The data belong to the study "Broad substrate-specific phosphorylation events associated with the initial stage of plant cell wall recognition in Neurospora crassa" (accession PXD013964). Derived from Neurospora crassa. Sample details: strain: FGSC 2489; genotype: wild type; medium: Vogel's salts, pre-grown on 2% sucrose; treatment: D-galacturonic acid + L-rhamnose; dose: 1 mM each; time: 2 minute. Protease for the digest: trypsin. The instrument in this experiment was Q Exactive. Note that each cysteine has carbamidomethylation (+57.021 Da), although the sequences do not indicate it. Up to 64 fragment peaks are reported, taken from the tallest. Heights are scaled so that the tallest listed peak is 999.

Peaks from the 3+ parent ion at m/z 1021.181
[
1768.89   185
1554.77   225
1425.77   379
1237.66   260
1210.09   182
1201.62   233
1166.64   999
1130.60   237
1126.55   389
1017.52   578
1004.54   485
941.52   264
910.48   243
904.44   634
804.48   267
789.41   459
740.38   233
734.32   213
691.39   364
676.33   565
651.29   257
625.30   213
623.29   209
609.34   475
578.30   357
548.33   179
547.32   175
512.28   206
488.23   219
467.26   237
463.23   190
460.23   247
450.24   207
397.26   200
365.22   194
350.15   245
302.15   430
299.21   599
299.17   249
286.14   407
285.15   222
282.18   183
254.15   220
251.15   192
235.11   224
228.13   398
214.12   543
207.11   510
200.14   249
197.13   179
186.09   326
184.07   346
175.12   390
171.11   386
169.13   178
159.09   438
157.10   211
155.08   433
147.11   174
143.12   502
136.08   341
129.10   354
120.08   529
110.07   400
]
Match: VGGLGQMPGFWYTIESTAPQHLIQQFR (confidence 99%)
Chemical formula: C141H209N37O38S | Backbone bonds with an ion: 14 of 26 | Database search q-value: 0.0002 | Organism: Neurospora crassa | Measured neutral mass: 3060.521 Da | Order not shown by the fragments: V1-G2, L4-Q6, G9-E15, S16-T17, P19-Q20, Q25-F26
Fragment assignments: 110.07 (immonium H), 120.08 (immonium F), 129.10 (a2), 136.08 (immonium Y), 157.10 (b2), 159.09 (immonium W), 175.12 (y1), 214.12 (b3), 228.13 (internal GGL), 285.15 (internal GGLG), 299.17 (internal LGQ), 302.15 (internal PGF), 450.24 (y3), 488.23 (internal PGFW), 512.28 (b6), 578.30 (y4), 625.30 (b7-H2O), 651.29 (internal PGFWY), 691.39 (y5), 740.38 (b8), 804.48 (y6), 941.52 (y7), 1166.64 (y9), 1210.09 (y20^2), 1237.66 (y10), 1425.77 (y12)